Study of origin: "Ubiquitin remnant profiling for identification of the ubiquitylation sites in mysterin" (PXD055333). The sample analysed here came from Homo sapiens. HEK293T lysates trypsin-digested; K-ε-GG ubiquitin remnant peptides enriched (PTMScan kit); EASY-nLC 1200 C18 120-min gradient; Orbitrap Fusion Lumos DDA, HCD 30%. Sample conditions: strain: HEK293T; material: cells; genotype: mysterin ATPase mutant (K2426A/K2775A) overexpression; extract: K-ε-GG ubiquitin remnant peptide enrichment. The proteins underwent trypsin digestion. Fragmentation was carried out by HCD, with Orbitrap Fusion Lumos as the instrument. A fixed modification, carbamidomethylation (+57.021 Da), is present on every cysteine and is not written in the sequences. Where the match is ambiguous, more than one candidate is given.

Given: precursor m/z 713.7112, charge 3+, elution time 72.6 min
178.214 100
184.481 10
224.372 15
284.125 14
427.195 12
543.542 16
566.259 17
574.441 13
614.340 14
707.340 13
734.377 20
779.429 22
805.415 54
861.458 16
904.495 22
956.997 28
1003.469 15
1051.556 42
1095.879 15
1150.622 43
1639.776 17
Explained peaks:
| m/z | ion |
|---|---|
| 734.38 | y(5) |
| 805.42 | y(6) +A |
| 904.50 | y(7) +V |
| 1051.56 | y(8) +F |
| 1150.62 | y(9) +V |
| 779.43 | y(13)²⁺ |
| 284.13 | internal PAD |
| 566.26 | internal PADAPN |
Ranked matches:
1. LNPADAPNPVVFVATK[GG]DTR (confidence 0.90)
Mods: a diglycine remnant of ubiquitin on K16 | Precursor error: -0.1 ppm | Cleavages seen: 6 of 18 | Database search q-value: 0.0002 | Source protein: Metastasis-associated protein MTA2 (MTA2, O94776) | Position in protein: 596-614 | Neutral mass: 2138.112 Da | Order not shown by the fragments: L1-A6, P7-V10, T15-R19